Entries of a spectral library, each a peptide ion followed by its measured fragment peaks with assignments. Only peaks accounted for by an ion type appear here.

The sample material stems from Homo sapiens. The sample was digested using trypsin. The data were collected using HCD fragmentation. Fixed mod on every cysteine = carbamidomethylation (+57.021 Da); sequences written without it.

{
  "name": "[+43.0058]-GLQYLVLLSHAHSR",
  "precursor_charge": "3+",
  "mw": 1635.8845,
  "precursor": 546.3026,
  "mz": [101.035, 101.071, 110.072, 136.076, 175.119, 185.165, 186.124, 213.160, 214.119, 227.175, 242.150, 249.160, 264.135, 277.154, 292.129, 304.156, 326.244, 342.177, 347.673, 376.223, 399.210, 404.215, 405.213, 460.757, 470.248, 489.307, 504.284, 505.241, 510.291, 566.833, 607.307, 648.365, 676.328, 694.339, 703.390, 703.883, 712.394, 807.423, 920.508, 1019.574, 1132.656, 1295.717],
  "ab": [29, 239, 182, 98, 110, 75, 126, 175, 436, 64, 165, 110, 96, 141, 76, 161, 93, 238, 43, 169, 165, 216, 99, 459, 199, 77, 26, 181, 504, 541, 200, 1000, 29, 607, 157, 551, 378, 493, 389, 171, 85, 25],
  "label": ["b1", "imm(Q)", "imm(H)", "imm(Y)", "y1", "int LV-CO", "a2", "int LV", "b2", "int LL", "int LQ", "int YL-CO", "int QY-CO", "int YL", "int QY", "y5++", "int LVL", "b3", "y6++", "int YLV", "y3", "y7++", "int LQY", "y8++", "y4", "int YLVL", "int QYLV", "b4", "y9++", "y10++", "y5", "y11++", "y6-H2O", "y6", "y12-H2O++", "y12-NH3++", "y12++", "y7", "y8", "y9", "y10", "y11"]
}
Conf.: 99%